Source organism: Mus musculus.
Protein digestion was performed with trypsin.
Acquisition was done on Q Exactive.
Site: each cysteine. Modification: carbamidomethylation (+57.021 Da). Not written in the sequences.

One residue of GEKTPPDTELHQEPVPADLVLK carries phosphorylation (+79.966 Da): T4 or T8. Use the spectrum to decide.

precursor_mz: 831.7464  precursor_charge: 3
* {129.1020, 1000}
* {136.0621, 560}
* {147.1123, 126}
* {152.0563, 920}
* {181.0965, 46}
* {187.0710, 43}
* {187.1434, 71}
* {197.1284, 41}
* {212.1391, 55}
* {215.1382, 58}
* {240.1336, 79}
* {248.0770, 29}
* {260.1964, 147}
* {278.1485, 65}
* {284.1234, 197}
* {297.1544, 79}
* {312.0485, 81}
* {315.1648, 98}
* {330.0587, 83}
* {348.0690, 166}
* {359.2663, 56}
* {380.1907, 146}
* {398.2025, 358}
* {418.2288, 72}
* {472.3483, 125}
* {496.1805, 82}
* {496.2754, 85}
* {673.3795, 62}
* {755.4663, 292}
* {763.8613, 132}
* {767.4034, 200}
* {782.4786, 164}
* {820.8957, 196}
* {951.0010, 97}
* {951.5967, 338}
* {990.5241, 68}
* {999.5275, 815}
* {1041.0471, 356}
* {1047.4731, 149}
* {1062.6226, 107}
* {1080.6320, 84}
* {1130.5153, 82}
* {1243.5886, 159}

The modification lies on T4, hence GEKT[+79.9663]PPDTELHQEPVPADLVLK. Fits T4, not T8: b4+ at 496.1805, y17++ at 951.0010 and y18++ at 999.5275.

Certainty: almost certain
Peak annotations:
129.1020,y1-H2O+
147.1123,y1+
187.0710,b2+
197.1284,int PV
260.1964,y2+
284.1234,int PAD
297.1544,b3-H2O+
315.1648,b3+
359.2663,y3+
380.1907,int ELH
398.2025,b4-H3PO4+
472.3483,y4+
496.1805,b4+
496.2754,int PADLV
673.3795,y12++
755.4663,y7+
820.8957,b15-H3PO4++
951.0010,y17++
951.5967,y9+
990.5241,y18-H2O++
999.5275,y18++
1041.0471,y19-H3PO4++
1062.6226,y10-H2O+
1080.6320,y10+